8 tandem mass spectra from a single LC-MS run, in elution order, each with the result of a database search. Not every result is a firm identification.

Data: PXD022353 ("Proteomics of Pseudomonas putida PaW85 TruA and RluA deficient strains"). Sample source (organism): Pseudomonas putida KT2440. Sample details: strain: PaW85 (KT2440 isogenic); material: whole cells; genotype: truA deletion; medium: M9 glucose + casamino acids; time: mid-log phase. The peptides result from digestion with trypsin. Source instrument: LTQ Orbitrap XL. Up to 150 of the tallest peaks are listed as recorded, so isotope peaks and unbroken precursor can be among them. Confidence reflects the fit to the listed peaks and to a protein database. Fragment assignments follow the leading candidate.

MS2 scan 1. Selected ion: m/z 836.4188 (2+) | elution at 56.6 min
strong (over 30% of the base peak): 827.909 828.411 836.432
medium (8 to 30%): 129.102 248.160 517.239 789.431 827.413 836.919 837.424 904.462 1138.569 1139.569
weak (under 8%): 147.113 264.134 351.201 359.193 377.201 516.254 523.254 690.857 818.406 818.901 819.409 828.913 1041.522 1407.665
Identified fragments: [(827.909, "parent-NH3++"), (828.411, "parent-NH3++ M+1"), (827.413, "parent-H2O++"), (1138.569, "y10+"), (129.102, "y1-H2O+"), (248.160, "y2+"), (904.462, "y8+"), (1139.569, "y10+ M+1"), (789.431, "y7+"), (517.239, "b4-NH3+"), (828.913, "parent-NH3++ M+2"), (1041.522, "y9+"), (359.193, "y3-H2O+"), (377.201, "y3+"), (690.857, "y12++"), (264.134, "a2+"), (516.254, "b4-H2O+"), (147.113, "y1+"), (1407.665, "b12-NH3+")]
Assignment: QYKNPHN[Deamidated]GEIIETK
Certainty: 98%
Alternative assignments: nothing close
Elemental formula: C73H114N20O25; Monoisotopic mass: 1670.8264 Da; Precursor mass error: -2.0 ppm; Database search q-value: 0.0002; Protein match: Transcriptional regulator MvaT, P16 subunit (PP_3693, Q88GM8); Taxon: Pseudomonas putida; Residues whose order the peaks leave open: Q1-Y2, K3-N4, G8-I11

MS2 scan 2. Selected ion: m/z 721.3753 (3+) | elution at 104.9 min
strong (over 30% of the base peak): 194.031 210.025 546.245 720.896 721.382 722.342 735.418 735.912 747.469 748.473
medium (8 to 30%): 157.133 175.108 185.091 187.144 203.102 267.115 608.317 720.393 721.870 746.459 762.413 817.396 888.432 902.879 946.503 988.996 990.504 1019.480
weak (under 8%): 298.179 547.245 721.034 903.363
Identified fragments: [(946.503, "b8+"), (762.413, "y6+"), (157.133, "a2+"), (608.317, "y10++"), (990.504, "y8+"), (988.996, "y16++")]
Assignment: AIIEREFSPQLDETQKEK picked at isotope +1
Certainty: 60%
Alternative assignments: nothing close

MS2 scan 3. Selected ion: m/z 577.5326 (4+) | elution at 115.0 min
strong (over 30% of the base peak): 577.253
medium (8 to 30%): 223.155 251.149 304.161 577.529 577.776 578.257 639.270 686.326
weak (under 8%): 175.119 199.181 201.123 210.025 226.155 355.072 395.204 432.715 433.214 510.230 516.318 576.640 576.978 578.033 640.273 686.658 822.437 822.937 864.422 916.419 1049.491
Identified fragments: [(223.155, "a2+"), (251.149, "b2+"), (577.776, "parent++++ M+1"), (639.270, "y5+"), (686.326, "y17+++"), (577.529, "parent++++"), (226.155, "int. PK"), (175.119, "y1+"), (395.204, "y3+"), (686.658, "y17+++ M+1"), (510.230, "y4+"), (432.715, "y7++"), (864.422, "y7+"), (640.273, "y5+ M+1"), (1049.491, "y9+"), (916.419, "y15++"), (433.214, "y7++ M+1")]
Assignment: HIPKEFDDYIANPKEN[Deamidated]GYR
Certainty: 90%
Alternative assignments: nothing close
Elemental formula: C104H151N27O33; Monoisotopic mass: 2306.0968 Da; Precursor mass error: +2.0 ppm; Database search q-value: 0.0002; Protein match: GTP pyrophosphokinase (relA, Q88MB8); Taxon: Pseudomonas putida; Residues whose order the peaks leave open: H1-I2, P3-K4, E5-I10, A11-N12, P13-K14, G17-Y18

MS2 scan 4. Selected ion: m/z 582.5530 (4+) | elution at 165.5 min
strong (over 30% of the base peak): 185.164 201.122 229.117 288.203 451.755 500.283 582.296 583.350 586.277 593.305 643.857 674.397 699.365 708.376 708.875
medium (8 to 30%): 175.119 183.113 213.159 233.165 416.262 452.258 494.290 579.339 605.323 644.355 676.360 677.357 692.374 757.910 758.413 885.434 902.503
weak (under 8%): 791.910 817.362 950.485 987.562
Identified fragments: [(288.203, "y2+"), (500.283, "y4+"), (699.365, "b6+"), (586.277, "b5+"), (175.119, "y1+"), (885.434, "b8+"), (817.362, "y7+")]
Assignment: KVQDDLEGAQALLKDSDPDLR picked at isotope +1
Certainty: 90%
Alternative assignments: nothing close
Elemental formula: C98H164N28O37; Monoisotopic mass: 2325.1812 Da; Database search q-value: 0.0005; Protein match: Peptide chain release factor 1 (prfA, Q88PW5); Taxon: Pseudomonas putida; Residues whose order the peaks leave open: K1-D5, E7-G8, A9-K14, D15-D17, P18-D19

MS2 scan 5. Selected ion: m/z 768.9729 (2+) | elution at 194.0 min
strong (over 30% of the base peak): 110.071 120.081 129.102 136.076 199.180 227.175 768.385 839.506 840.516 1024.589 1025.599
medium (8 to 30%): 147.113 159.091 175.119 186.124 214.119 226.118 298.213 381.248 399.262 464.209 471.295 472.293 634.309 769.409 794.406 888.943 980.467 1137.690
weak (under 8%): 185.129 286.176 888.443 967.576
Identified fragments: [(839.506, "y8+"), (1024.589, "y10+"), (227.175, "b2+"), (199.180, "a2+"), (840.516, "y8+ M+1"), (1025.599, "y10+ M+1"), (175.119, "y1+"), (381.248, "b4-H2O+"), (399.262, "b4+"), (1137.690, "y11+"), (226.118, "int. QP"), (185.129, "int. AL"), (967.576, "y9+"), (286.176, "int. LTA")]
Assignment: LLTALGQPLAQALAR picked at isotope +1
Certainty: 90%
Alternative assignments: nothing close
Elemental formula: C69H122N20O19; Monoisotopic mass: 1534.9195 Da; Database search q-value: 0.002; Protein match: histidine kinase (kdpD, Q88FD9); Taxon: Pseudomonas putida; Residues whose order the peaks leave open: T3-A4, P8-A14

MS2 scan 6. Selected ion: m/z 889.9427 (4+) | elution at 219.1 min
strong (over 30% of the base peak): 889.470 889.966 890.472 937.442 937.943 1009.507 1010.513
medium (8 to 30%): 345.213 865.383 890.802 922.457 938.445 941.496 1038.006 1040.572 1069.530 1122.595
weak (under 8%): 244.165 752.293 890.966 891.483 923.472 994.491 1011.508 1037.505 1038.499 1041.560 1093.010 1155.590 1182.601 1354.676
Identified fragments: [(1009.507, "y8+"), (937.442, "y15++"), (937.943, "y15++ M+1"), (1010.513, "y8+ M+1"), (938.445, "y15++ M+2"), (1038.006, "y17++ M+1"), (1040.572, "b10+"), (941.496, "b9+"), (1122.595, "y9+"), (752.293, "int. PDTDWH"), (1037.505, "y17++"), (1011.508, "y8+ M+2"), (1354.676, "b13+"), (923.472, "b9-H2O+"), (1038.499, "y17++ M+2"), (1155.590, "b11+"), (1093.010, "y18-NH3++")]
Assignment: LTDAVRDGLVDQAQSLPDTDWHIPQLYDFAR picked at isotope +1
Certainty: 90%
Alternative assignments: nothing close
Elemental formula: C158H239N43O51; Monoisotopic mass: 3554.7430 Da; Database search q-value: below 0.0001; Protein match: N-formylglutamate deformylase (hutG, Q88D00); Taxon: Pseudomonas putida; Residues whose order the peaks leave open: L1-L9, Q12-A13, S15-L16, P17-H22, P24-R31

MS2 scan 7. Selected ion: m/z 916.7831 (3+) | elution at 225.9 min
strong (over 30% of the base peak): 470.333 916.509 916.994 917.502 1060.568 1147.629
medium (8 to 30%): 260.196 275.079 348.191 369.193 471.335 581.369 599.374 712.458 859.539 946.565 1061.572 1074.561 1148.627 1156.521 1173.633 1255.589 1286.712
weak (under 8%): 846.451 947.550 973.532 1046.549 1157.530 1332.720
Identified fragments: [(470.333, "y4+"), (1147.629, "y10+"), (712.458, "y6+"), (348.191, "b3+"), (859.539, "y7+"), (599.374, "y5+"), (946.565, "y8+"), (471.335, "y4+ M+1"), (275.079, "int. C[Carbamidomethyl]N"), (1148.627, "y10+ M+1"), (1156.521, "b11+"), (1255.589, "b12+"), (260.196, "y2+"), (581.369, "y5-H2O+"), (1332.720, "y12+"), (1157.530, "b11+ M+1")]
Assignment: LAYFGPYSEGAVC[Carbamidomethyl]NASNSFIEPILK picked at isotope +1
Certainty: 90%
Alternative assignments: nothing close
Elemental formula: C126H187N29O38S; Monoisotopic mass: 2746.3313 Da; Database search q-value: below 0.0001; Protein match: DUF6436 domain-containing protein (PP_5162, Q88CL8); Taxon: Pseudomonas putida; Residues whose order the peaks leave open: L1-Y3, F4-A11, N14-A15, S16-N17, P22-I23, L24-K25

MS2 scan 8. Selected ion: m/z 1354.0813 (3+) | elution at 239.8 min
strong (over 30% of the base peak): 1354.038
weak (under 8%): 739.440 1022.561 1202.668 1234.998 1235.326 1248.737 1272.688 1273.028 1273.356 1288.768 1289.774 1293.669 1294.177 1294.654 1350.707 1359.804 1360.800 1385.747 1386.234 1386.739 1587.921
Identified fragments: [(1288.768, "y12+"), (1289.774, "y12+ M+1"), (739.440, "b6+"), (1385.747, "b24++"), (1294.177, "b22++ M+1"), (1293.669, "b22++"), (1360.800, "y13+ M+1"), (1587.921, "y15+"), (1359.804, "y13+"), (1022.561, "b9+"), (1248.737, "b11+")]
Assignment: IINREIPADIIYEDDQILAFKDIAPAAPVHFLVIPK picked at isotope +2
Certainty: 55%
Alternative assignments: nothing close